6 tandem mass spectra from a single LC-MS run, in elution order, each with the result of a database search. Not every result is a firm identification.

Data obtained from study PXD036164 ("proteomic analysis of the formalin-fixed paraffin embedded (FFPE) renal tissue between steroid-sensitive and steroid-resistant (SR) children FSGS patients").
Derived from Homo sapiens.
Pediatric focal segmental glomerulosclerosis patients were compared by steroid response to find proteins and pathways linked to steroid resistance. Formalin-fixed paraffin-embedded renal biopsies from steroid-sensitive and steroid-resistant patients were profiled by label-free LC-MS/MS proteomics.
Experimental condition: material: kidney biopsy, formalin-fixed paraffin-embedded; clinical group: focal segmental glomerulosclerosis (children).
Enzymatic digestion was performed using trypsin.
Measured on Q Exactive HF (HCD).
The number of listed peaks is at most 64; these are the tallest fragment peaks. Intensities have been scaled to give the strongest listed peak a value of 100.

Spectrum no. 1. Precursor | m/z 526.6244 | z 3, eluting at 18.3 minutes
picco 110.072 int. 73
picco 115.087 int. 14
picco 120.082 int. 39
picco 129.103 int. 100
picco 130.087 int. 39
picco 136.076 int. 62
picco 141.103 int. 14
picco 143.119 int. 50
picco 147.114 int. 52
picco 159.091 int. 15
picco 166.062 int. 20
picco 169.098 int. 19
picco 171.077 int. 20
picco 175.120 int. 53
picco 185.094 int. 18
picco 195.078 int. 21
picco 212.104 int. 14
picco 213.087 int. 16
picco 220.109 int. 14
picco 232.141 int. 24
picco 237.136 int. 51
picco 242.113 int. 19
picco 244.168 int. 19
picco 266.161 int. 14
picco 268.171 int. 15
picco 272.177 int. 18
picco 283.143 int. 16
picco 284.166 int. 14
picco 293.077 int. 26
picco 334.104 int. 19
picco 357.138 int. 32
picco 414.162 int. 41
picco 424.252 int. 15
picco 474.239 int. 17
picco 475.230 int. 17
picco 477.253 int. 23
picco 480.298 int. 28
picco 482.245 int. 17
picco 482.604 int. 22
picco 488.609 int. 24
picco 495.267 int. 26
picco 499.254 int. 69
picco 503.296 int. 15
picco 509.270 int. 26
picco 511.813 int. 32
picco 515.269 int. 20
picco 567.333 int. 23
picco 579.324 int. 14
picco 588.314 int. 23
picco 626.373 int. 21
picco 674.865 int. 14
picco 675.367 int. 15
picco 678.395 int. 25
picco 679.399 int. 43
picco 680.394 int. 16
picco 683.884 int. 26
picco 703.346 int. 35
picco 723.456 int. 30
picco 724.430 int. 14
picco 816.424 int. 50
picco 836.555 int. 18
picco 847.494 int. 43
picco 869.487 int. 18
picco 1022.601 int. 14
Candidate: NPDTQWITK[Methyl]PVHK [90%]
Formula: C72H112N20O20; Calculated mass: 1576.8362 Da; Source protein: Large ribosomal subunit protein eL15 (RPL15, P61313)
Annotated peaks:
picco 110.072 int. 73 imm. H
picco 115.087 int. 14 ?
picco 120.082 int. 39 ?
picco 129.103 int. 100 y1-H2O
picco 130.087 int. 39 y1-NH3
picco 136.076 int. 62 ?
picco 141.103 int. 14 ?
picco 143.119 int. 50 ?
picco 147.114 int. 52 y1
picco 159.091 int. 15 imm. W
picco 166.062 int. 20 ?
picco 169.098 int. 19 ?
picco 171.077 int. 20 ?
picco 175.120 int. 53 ?
picco 185.094 int. 18 ?
picco 195.078 int. 21 b2-NH3
picco 212.104 int. 14 b2
picco 213.087 int. 16 ?
picco 220.109 int. 14 ?
picco 232.141 int. 24 y4-NH3++
picco 237.136 int. 51 ?
picco 242.113 int. 19 ?
picco 244.168 int. 19 ?
picco 266.161 int. 14 y2-H2O
picco 268.171 int. 15 ?
picco 272.177 int. 18 ?
picco 283.143 int. 16 ?
picco 284.166 int. 14 ?
picco 293.077 int. 26 ?
picco 334.104 int. 19 ?
picco 357.138 int. 32 ?
picco 414.162 int. 41 ?
picco 424.252 int. 15 ?
picco 474.239 int. 17 ?
picco 475.230 int. 17 ?
picco 477.253 int. 23 ?
picco 480.298 int. 28 y4
picco 482.245 int. 17 ?
picco 482.604 int. 22 ?
picco 488.609 int. 24 y12+++
picco 495.267 int. 26 ?
picco 499.254 int. 69 ?
picco 503.296 int. 15 y8-NH3++
picco 509.270 int. 26 ?
picco 511.813 int. 32 y8++
picco 515.269 int. 20 ?
picco 567.333 int. 23 y9-NH3++
picco 579.324 int. 14 ?
picco 588.314 int. 23 ?
picco 626.373 int. 21 y10++
picco 674.865 int. 14 y11-H2O++
picco 675.367 int. 15 y11-NH3++
picco 678.395 int. 25 ?
picco 679.399 int. 43 ?
picco 680.394 int. 16 ?
picco 683.884 int. 26 y11++
picco 703.346 int. 35 ?
picco 723.456 int. 30 y6
picco 724.430 int. 14 ?
picco 816.424 int. 50 ?
picco 836.555 int. 18 ?
picco 847.494 int. 43 ?
picco 869.487 int. 18 ?
picco 1022.601 int. 14 ?

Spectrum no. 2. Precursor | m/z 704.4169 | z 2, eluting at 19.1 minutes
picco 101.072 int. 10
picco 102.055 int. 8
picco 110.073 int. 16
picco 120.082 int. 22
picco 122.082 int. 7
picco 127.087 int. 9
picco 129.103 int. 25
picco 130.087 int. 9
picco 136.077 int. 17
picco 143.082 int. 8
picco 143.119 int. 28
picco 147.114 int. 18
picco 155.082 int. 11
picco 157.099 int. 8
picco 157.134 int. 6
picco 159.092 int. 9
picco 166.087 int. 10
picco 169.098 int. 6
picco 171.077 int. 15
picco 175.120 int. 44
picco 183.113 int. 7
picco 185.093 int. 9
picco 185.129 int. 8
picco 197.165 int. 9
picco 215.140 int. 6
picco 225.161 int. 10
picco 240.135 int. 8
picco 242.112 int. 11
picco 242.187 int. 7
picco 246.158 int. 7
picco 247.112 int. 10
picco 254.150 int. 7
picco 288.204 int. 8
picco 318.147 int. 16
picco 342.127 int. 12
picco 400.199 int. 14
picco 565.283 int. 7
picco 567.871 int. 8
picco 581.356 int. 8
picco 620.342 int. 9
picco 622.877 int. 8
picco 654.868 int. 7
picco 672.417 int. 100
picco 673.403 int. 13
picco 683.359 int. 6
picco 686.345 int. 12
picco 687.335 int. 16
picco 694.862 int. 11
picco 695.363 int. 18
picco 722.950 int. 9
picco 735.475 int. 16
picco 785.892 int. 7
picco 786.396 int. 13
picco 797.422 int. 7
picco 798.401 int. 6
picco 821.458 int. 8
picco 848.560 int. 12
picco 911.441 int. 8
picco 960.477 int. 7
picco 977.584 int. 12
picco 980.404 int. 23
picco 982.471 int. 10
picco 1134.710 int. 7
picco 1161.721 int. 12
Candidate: VM[Oxidation]ALELGPHK[Dimethyl]IR [85%]
Formula: C63H110N18O16S; Calculated mass: 1406.8068 Da; Source protein: L-xylulose reductase (DCXR, Q7Z4W1)
Annotated peaks:
picco 101.072 int. 10 ?
picco 102.055 int. 8 imm. E
picco 110.073 int. 16 imm. H
picco 120.082 int. 22 ?
picco 122.082 int. 7 ?
picco 127.087 int. 9 ?
picco 129.103 int. 25 ?
picco 130.087 int. 9 ?
picco 136.077 int. 17 ?
picco 143.082 int. 8 ?
picco 143.119 int. 28 ?
picco 147.114 int. 18 ?
picco 155.082 int. 11 ?
picco 157.099 int. 8 ?
picco 157.134 int. 6 ?
picco 159.092 int. 9 ?
picco 166.087 int. 10 ?
picco 169.098 int. 6 ?
picco 171.077 int. 15 ?
picco 175.120 int. 44 y1
picco 183.113 int. 7 b2-CH4SO
picco 185.093 int. 9 ?
picco 185.129 int. 8 ?
picco 197.165 int. 9 ?
picco 215.140 int. 6 ?
picco 225.161 int. 10 ?
picco 240.135 int. 8 ?
picco 242.112 int. 11 ?
picco 242.187 int. 7 ?
picco 246.158 int. 7 ?
picco 247.112 int. 10 b2
picco 254.150 int. 7 b3-CH4SO
picco 288.204 int. 8 y2
picco 318.147 int. 16 b3
picco 342.127 int. 12 ?
picco 400.199 int. 14 ?
picco 565.283 int. 7 ?
picco 567.871 int. 8 ?
picco 581.356 int. 8 y10++
picco 620.342 int. 9 ?
picco 622.877 int. 8 y11-CH4SO++
picco 654.868 int. 7 y11++
picco 672.417 int. 100 parent-CH4SO++
picco 673.403 int. 13 ?
picco 683.359 int. 6 ?
picco 686.345 int. 12 ?
picco 687.335 int. 16 ?
picco 694.862 int. 11 ?
picco 695.363 int. 18 ?
picco 722.950 int. 9 ?
picco 735.475 int. 16 y6
picco 785.892 int. 7 ?
picco 786.396 int. 13 ?
picco 797.422 int. 7 ?
picco 798.401 int. 6 ?
picco 821.458 int. 8 ?
picco 848.560 int. 12 y7
picco 911.441 int. 8 ?
picco 960.477 int. 7 ?
picco 977.584 int. 12 y8
picco 980.404 int. 23 ?
picco 982.471 int. 10 ?
picco 1134.710 int. 7 ?
picco 1161.721 int. 12 y10

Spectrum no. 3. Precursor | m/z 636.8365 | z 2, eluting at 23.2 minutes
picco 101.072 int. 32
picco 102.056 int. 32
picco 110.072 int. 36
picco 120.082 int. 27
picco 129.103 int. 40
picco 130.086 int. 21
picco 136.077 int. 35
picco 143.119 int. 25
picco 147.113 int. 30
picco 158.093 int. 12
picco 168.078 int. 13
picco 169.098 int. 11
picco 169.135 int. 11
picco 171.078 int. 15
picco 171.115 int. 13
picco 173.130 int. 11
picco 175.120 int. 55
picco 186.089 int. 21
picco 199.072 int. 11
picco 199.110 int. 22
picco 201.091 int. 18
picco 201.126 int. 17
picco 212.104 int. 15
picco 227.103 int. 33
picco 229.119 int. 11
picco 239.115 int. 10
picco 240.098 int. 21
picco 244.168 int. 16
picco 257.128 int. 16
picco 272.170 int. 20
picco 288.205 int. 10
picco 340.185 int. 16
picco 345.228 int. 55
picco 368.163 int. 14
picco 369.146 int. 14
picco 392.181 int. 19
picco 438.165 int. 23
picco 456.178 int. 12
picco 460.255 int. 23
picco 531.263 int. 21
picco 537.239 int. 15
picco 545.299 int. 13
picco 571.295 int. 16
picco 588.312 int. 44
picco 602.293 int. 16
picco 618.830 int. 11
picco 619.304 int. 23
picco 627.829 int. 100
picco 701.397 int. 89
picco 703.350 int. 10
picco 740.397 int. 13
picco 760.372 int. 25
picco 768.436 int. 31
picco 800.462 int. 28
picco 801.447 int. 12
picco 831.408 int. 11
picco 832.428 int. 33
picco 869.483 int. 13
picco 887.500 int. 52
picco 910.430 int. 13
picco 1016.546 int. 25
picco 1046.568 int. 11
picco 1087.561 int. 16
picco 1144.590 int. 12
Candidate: QGAESVLQN[Deamidated]GLR [99%]
Formula: C52H89N17O20; Calculated mass: 1271.6470 Da; Source protein: Sodium-coupled monocarboxylate transporter 2 (SLC5A12, Q1EHB4)
Annotated peaks:
picco 101.072 int. 32 a1
picco 102.056 int. 32 imm. E
picco 110.072 int. 36 ?
picco 120.082 int. 27 ?
picco 129.103 int. 40 ?
picco 130.086 int. 21 ?
picco 136.077 int. 35 ?
picco 143.119 int. 25 int GL-CO
picco 147.113 int. 30 ?
picco 158.093 int. 12 a2
picco 168.078 int. 13 b2-H2O
picco 169.098 int. 11 ?
picco 169.135 int. 11 ?
picco 171.078 int. 15 ?
picco 171.115 int. 13 int GL
picco 173.130 int. 11 ?
picco 175.120 int. 55 y1
picco 186.089 int. 21 b2
picco 199.072 int. 11 ?
picco 199.110 int. 22 ?
picco 201.091 int. 18 ?
picco 201.126 int. 17 ?
picco 212.104 int. 15 ?
picco 227.103 int. 33 ?
picco 229.119 int. 11 ?
picco 239.115 int. 10 b3-H2O
picco 240.098 int. 21 b3-NH3
picco 244.168 int. 16 ?
picco 257.128 int. 16 b3
picco 272.170 int. 20 ?
picco 288.205 int. 10 y2
picco 340.185 int. 16 ?
picco 345.228 int. 55 y3
picco 368.163 int. 14 b4-H2O
picco 369.146 int. 14 b4-NH3
picco 392.181 int. 19 ?
picco 438.165 int. 23 ?
picco 456.178 int. 12 b5-NH3
picco 460.255 int. 23 y4
picco 531.263 int. 21 ?
picco 537.239 int. 15 ?
picco 545.299 int. 13 ?
picco 571.295 int. 16 y5-NH3
picco 588.312 int. 44 y5
picco 602.293 int. 16 ?
picco 618.830 int. 11 ?
picco 619.304 int. 23 ?
picco 627.829 int. 100 parent-H2O++
picco 701.397 int. 89 y6
picco 703.350 int. 10 ?
picco 740.397 int. 13 ?
picco 760.372 int. 25 ?
picco 768.436 int. 31 ?
picco 800.462 int. 28 y7
picco 801.447 int. 12 ?
picco 831.408 int. 11 ?
picco 832.428 int. 33 ?
picco 869.483 int. 13 y8-H2O
picco 887.500 int. 52 y8
picco 910.430 int. 13 b9-H2O
picco 1016.546 int. 25 y9
picco 1046.568 int. 11 ?
picco 1087.561 int. 16 ?
picco 1144.590 int. 12 y11

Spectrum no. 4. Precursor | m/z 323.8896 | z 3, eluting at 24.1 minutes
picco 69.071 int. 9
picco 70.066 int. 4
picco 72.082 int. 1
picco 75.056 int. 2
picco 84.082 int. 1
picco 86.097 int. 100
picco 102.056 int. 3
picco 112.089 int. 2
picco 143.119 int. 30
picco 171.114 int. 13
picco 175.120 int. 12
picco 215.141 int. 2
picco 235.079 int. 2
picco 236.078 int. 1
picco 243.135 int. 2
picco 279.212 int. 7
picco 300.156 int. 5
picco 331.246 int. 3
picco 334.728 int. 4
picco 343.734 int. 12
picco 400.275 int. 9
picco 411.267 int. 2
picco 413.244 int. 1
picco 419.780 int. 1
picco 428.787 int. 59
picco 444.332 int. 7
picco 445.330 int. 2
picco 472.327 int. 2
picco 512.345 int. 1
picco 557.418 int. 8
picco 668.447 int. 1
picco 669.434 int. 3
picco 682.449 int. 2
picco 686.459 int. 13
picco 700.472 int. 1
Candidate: IGIEIIK[Dimethyl]R [90%]
Formula: C45H84N12O11; Calculated mass: 968.6383 Da; Source protein: 60 kDa heat shock protein, mitochondrial (HSPD1, P10809)
Annotated peaks:
picco 69.071 int. 9 ?
picco 70.066 int. 4 ?
picco 72.082 int. 1 ?
picco 75.056 int. 2 ?
picco 84.082 int. 1 ?
picco 86.097 int. 100 imm. L/I
picco 102.056 int. 3 imm. E
picco 112.089 int. 2 imm. R-NH3
picco 143.119 int. 30 a2
picco 171.114 int. 13 b2
picco 175.120 int. 12 y1
picco 215.141 int. 2 int IE-CO
picco 235.079 int. 2 ?
picco 236.078 int. 1 ?
picco 243.135 int. 2 int IE
picco 279.212 int. 7 y4++
picco 300.156 int. 5 int GIE
picco 331.246 int. 3 y2
picco 334.728 int. 4 y5-H2O++
picco 343.734 int. 12 y5++
picco 400.275 int. 9 y6++
picco 411.267 int. 2 ?
picco 413.244 int. 1 b4
picco 419.780 int. 1 y7-H2O++
picco 428.787 int. 59 y7++
picco 444.332 int. 7 y3
picco 445.330 int. 2 ?
picco 472.327 int. 2 ?
picco 512.345 int. 1 int EIIK[Dimethyl]
picco 557.418 int. 8 y4
picco 668.447 int. 1 y5-H2O
picco 669.434 int. 3 y5-NH3
picco 682.449 int. 2 ?
picco 686.459 int. 13 y5
picco 700.472 int. 1 ?

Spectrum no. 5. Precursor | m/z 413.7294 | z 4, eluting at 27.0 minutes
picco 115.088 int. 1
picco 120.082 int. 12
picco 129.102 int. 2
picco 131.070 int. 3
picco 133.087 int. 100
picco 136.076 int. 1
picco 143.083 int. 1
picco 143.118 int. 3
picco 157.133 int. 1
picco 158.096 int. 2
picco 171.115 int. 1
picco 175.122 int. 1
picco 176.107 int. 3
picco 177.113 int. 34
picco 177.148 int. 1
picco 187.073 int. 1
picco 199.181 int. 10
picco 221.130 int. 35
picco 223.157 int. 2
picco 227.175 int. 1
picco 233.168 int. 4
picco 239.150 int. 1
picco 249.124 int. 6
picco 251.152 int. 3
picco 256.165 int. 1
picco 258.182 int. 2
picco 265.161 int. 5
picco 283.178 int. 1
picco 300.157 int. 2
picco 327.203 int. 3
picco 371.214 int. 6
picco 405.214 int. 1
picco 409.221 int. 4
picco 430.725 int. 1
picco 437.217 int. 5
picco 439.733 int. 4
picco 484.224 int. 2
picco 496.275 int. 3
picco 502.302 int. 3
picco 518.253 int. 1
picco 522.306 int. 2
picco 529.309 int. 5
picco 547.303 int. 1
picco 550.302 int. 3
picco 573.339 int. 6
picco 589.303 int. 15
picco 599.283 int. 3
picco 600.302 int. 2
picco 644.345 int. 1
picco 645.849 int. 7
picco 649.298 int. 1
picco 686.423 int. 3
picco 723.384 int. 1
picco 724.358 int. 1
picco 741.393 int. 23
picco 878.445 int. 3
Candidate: none found

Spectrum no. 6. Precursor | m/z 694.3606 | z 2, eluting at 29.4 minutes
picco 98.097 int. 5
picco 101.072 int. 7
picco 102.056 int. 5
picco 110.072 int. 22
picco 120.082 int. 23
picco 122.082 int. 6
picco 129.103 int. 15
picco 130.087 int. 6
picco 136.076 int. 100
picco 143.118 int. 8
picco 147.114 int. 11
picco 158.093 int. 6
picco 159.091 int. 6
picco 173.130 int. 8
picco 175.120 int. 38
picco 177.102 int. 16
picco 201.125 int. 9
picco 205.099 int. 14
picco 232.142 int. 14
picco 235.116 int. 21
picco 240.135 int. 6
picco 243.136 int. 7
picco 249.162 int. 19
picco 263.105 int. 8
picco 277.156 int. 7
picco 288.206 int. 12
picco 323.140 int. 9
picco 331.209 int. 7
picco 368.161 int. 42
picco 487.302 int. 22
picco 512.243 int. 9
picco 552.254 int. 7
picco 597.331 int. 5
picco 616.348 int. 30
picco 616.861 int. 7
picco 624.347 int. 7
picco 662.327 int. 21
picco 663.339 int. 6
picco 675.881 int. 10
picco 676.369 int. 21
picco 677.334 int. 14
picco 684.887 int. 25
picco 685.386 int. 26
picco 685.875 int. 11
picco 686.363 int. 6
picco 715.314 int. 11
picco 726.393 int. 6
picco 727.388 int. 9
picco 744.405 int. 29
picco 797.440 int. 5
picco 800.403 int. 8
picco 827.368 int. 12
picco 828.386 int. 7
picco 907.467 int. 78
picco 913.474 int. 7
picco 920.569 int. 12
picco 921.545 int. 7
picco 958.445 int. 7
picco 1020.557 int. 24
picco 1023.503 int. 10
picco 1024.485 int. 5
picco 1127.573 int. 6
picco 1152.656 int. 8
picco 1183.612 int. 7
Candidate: GFYIYQEGVK[Formyl]R [90%]
Formula: C65H94N16O18; Calculated mass: 1386.6932 Da; Source protein: Trifunctional enzyme subunit alpha, mitochondrial (HADHA, P40939)
Annotated peaks:
picco 98.097 int. 5 ?
picco 101.072 int. 7 imm. Q
picco 102.056 int. 5 imm. E
picco 110.072 int. 22 ?
picco 120.082 int. 23 imm. F
picco 122.082 int. 6 ?
picco 129.103 int. 15 ?
picco 130.087 int. 6 ?
picco 136.076 int. 100 imm. Y
picco 143.118 int. 8 ?
picco 147.114 int. 11 ?
picco 158.093 int. 6 y1-NH3
picco 159.091 int. 6 ?
picco 173.130 int. 8 ?
picco 175.120 int. 38 y1
picco 177.102 int. 16 a2
picco 201.125 int. 9 ?
picco 205.099 int. 14 b2
picco 232.142 int. 14 ?
picco 235.116 int. 21 ?
picco 240.135 int. 6 ?
picco 243.136 int. 7 ?
picco 249.162 int. 19 int YI-CO
picco 263.105 int. 8 ?
picco 277.156 int. 7 int YI
picco 288.206 int. 12 ?
picco 323.140 int. 9 ?
picco 331.209 int. 7 y2
picco 368.161 int. 42 b3
picco 487.302 int. 22 y4
picco 512.243 int. 9 ?
picco 552.254 int. 7 ?
picco 597.331 int. 5 ?
picco 616.348 int. 30 y5
picco 616.861 int. 7 ?
picco 624.347 int. 7 ?
picco 662.327 int. 21 ?
picco 663.339 int. 6 ?
picco 675.881 int. 10 ?
picco 676.369 int. 21 ?
picco 677.334 int. 14 ?
picco 684.887 int. 25 ?
picco 685.386 int. 26 ?
picco 685.875 int. 11 ?
picco 686.363 int. 6 ?
picco 715.314 int. 11 ?
picco 726.393 int. 6 y6-H2O
picco 727.388 int. 9 y6-NH3
picco 744.405 int. 29 y6
picco 797.440 int. 5 ?
picco 800.403 int. 8 ?
picco 827.368 int. 12 ?
picco 828.386 int. 7 ?
picco 907.467 int. 78 y7
picco 913.474 int. 7 ?
picco 920.569 int. 12 ?
picco 921.545 int. 7 ?
picco 958.445 int. 7 b8
picco 1020.557 int. 24 y8
picco 1023.503 int. 10 ?
picco 1024.485 int. 5 ?
picco 1127.573 int. 6 ?
picco 1152.656 int. 8 ?
picco 1183.612 int. 7 y9